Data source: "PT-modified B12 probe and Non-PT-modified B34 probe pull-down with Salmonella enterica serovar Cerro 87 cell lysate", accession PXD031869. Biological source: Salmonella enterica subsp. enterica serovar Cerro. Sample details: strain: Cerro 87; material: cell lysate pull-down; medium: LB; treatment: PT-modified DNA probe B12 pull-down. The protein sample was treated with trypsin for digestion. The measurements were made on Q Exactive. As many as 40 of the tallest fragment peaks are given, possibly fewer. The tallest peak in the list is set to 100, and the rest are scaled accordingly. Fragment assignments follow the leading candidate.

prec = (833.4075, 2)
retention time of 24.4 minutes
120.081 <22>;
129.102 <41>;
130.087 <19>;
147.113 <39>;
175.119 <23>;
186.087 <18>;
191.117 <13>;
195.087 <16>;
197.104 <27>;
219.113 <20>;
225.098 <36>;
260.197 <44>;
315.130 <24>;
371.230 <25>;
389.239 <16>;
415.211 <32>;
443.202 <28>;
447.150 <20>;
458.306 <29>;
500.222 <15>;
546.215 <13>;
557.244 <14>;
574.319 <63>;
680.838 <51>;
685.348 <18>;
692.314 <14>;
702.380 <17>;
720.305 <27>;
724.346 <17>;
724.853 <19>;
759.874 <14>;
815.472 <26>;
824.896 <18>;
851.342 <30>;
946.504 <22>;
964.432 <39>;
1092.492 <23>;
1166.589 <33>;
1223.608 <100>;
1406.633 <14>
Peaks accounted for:
147.113 → y1 +K
260.197 → y2 +L
389.239 → y3 +E
574.319 → y5 +GQ
702.380 → y6 +Q
815.472 → y7 +L
946.504 → y8 +M
1166.589 → y10 +GY
1223.608 → y11 +G
680.838 → y12++ +H
724.346 → y13++ +S
759.874 → y14++ +A
219.113 → b2 +FA
443.202 → b4 +SH
500.222 → b5 +G
557.244 → b6 +G
720.305 → b7 +Y
851.342 → b8 +M
964.432 → b9 +L
1092.492 → b10 +Q
1406.633 → b13 +GQE
129.102 → y1-H2O
130.087 → y1-NH3
371.230 → y3-H2O
685.348 → y6-NH3
191.117 → a2
415.211 → a4
692.314 → a7
824.896 → parent-NH3++
186.087 → internal-QG
195.087 → internal-HG
197.104 → internal-SH-CO
225.098 → internal-SH
315.130 → internal-GQE
120.081 → immonium F
724.853 → y13++ M+1
Peptide call: FASHGGYMLQGQELK (99%)
Chemical formula: C74H112N20O22S
Theoretical neutral mass: 1664.7981 Da
Order not fixed by the main ion series: G11-Q12